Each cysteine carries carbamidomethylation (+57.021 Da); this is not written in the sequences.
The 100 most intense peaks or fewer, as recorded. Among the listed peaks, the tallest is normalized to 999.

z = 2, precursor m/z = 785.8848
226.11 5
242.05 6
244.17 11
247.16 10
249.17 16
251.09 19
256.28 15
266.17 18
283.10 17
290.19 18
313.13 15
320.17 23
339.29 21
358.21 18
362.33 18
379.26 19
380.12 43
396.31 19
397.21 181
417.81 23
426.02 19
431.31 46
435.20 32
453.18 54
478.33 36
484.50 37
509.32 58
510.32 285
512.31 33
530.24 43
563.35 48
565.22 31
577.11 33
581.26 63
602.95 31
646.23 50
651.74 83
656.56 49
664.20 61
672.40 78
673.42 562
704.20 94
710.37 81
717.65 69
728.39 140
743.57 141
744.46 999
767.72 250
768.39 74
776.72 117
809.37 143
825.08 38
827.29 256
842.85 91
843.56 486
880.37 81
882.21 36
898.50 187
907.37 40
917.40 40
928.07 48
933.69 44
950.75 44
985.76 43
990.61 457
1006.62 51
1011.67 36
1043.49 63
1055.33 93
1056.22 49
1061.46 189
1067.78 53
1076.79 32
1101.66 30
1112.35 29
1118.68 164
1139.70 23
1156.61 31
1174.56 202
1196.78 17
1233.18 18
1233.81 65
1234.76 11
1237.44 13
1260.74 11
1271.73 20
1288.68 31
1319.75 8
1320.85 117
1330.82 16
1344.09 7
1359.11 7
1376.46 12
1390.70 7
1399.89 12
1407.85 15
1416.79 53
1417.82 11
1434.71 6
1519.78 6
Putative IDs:
  YSSDQFVAYLNQK(+8.01) [0.99]
PTMs: a heavy SILAC label on K13 | Molecular formula: C65[13C]6H103N15[15N]2O23 | Precursor error: -0.3 ppm | Protein match: Cyclic-di-AMP phosphodiesterase (NWMN_0013, A0A0H3K601) | Position in protein: 220-232 | Neutral mass: 1569.755 Da
Fragment annotation: 320.17 (b3-H2O); 397.21 (y3); 435.20 (b4-H2O); 453.18 (b4); 510.32 (y4); 563.35 (b5-H2O); 581.26 (b5); 673.42 (y5); 704.20 (y12++); 710.37 (b6-H2O); 728.39 (b6); 744.46 (y6); 776.72 (precursor-H2O++); 809.37 (b7-H2O); 827.29 (b7); 843.56 (y7); 880.37 (b8-H2O); 898.50 (b8); 990.61 (y8); 1043.49 (b9-H2O); 1061.46 (b9); 1101.66 (y9-NH3); 1118.68 (y9); 1156.61 (b10-H2O); 1174.56 (b10); 1233.81 (y10); 1234.76 (y10 M+1); 1271.73 (b11-NH3); 1288.68 (b11); 1320.85 (y11); 1416.79 (b12); 1417.82 (b12 M+1)

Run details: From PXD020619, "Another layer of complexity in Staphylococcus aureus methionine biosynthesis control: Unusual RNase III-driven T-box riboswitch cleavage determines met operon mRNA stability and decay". Sample source (organism): Staphylococcus aureus subsp. aureus str. Newman. Recorded for this sample: strain: Newman; material: cells; medium: chemically defined medium without methionine; treatment: methionine addition after methionine deprivation; dose: 10 mM methionine. enzyme=trypsin. Fragments were measured at unit resolution, so match them within 0.5 m/z.